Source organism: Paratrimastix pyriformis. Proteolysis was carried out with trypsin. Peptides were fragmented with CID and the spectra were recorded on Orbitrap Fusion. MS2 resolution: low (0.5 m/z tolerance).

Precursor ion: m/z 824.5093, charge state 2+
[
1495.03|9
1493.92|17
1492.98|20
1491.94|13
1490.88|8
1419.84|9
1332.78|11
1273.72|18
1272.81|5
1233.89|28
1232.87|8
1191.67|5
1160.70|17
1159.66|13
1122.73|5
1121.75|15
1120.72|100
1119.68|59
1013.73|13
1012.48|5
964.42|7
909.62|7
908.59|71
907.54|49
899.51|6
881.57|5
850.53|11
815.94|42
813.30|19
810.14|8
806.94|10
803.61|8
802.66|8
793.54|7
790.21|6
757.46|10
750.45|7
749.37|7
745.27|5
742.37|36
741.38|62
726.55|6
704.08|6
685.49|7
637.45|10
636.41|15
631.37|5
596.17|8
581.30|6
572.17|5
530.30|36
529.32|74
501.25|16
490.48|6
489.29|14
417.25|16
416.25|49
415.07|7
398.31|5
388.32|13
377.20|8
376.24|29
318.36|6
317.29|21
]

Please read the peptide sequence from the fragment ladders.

Neutral mass 1647.004 Da (precursor m/z 824.5093, 2+).

The y-ion series, read from the C-terminus, with a start of 19.018 (water plus a proton):
y1 376.24: +357.22 = K(+229.16)
y2 489.29: +113.05 = L/I
y3 636.41: +147.12 = F
y4 749.37: +112.96 = L/I
y5 850.53: +101.16 = T
y6 907.54: +57.01 = G
y8 1119.68: +212.14 = possibly D + P, or L/I + V
y9 1232.87: +113.19 = L/I
MH+ exceeds the last y ion by 415.14, corresponding to possibly W, or A + D, or E + G, or S + V, after taking off the terminal +229.16

b fragments, read from the N-terminus, starting with one proton (1.007):
b1 317.29: +316.28 = S with the terminal +229.16
b2 416.25: +98.96 = V
b3 529.32: +113.07 = L/I
b5 741.38: +212.06 = possibly D + P, or L/I + V
b7 899.51: +158.13 = possibly A + S, or G + T
b8 1012.48: +112.97 = L/I
b9 1159.66: +147.18 = F
b10 1272.81: +113.15 = L/I
Mass difference, last b ion to MH+ minus H2O: 357.19 = K(+229.16)

Reading, N- to C-terminus: [TMT6plex]-SVL[gap 212.06]GTLFLK[TMT6plex] (unresolved stretches are given as masses). L stands for leucine or isoleucine, which have the same mass.

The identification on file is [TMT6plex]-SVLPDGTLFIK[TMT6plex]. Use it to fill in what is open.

Gap 212.06 -> PD (212.080)
Total: 1647.001 Da calculated, 1647.004 Da from the precursor.

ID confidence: near certain
Identified fragments:
y1 376.24
y2 489.29
y3 636.41
y4 749.37
y5 850.53
y6 907.54
y8 1119.68
y9 1232.87
b1 317.29
b2 416.25
b3 529.32
b5 741.38
b7 899.51
b8 1012.48
b9 1159.66
b10 1272.81
b2-H2O 398.31
b7-H2O 881.57
a2 388.32
a3 501.25
precursor-H2O++ 815.94
y1 isotope 377.20
b2 isotope 417.25
y2 isotope 490.48
b5 isotope 742.37